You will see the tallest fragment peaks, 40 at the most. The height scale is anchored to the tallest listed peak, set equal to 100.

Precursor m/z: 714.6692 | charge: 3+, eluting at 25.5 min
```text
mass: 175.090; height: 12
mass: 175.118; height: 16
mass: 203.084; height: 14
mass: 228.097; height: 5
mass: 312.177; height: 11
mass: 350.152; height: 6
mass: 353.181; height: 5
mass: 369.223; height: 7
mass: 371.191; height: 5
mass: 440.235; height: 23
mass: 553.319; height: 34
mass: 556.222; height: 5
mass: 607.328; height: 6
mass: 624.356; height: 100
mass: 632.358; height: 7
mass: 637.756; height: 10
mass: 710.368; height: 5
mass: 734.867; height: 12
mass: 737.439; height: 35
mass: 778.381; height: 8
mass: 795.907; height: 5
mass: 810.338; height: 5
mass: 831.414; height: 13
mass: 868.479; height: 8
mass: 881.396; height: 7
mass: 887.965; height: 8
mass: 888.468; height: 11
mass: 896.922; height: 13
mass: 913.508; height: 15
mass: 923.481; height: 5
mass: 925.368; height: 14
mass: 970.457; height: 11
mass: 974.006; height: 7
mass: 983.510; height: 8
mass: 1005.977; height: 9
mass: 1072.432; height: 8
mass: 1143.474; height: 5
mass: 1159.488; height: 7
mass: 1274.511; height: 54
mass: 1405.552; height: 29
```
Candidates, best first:
1) MAFPRYDYDDMIALQHR - 0.99
PTMs: none; Formula: C95H140N26O27S2; Theoretical neutral mass: 2140.9823 Da; Error: +1.6 ppm; Share of listed intensity explained: 74%; Cleavages seen: 12 of 16; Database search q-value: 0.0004; From protein: Homoserine O-acetyltransferase (CCNA_03309, A0A0H3CCS8); Location: 129-145
Peak annotations: 175.090 [a2] | 175.118 [y1] | 203.084 [b2] | 312.177 [y2] | 350.152 [b3] | 369.223 [y6^2+] | 440.235 [y3] | 553.319 [y4] | 607.328 [y5-17] | 624.356 [y5] | 637.756 [b10^2+] | 737.439 [y6] | 810.338 [internal PRYDYD] | 868.479 [y7] | 881.396 [b7] | 896.922 [y14^2+] | 970.457 [y15^2+] | 983.510 [y8] | 1005.977 [y16^2+] | 1159.488 [b9] | 1274.511 [b10] | 1405.552 [b11]

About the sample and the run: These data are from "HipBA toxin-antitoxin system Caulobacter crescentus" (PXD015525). organism=Caulobacter vibrioides NA1000. The study examines three hipBA toxin-antitoxin modules in Caulobacter crescentus and their role in antibiotic persistence and phosphorylation of aminoacyl-tRNA synthetases. These runs are an initial phosphoproteome of unstressed wild-type NA1000 in exponential growth, analysed as strong cation exchange fractions enriched for phosphopeptides. Recorded for this sample: strain: NA1000; material: cells; genotype: wild type; time: exponential phase; medium: PYE; extract: SCX fraction, IMAC phosphopeptide enrichment. The sample was digested using trypsin. Acquisition: HCD on Q Exactive.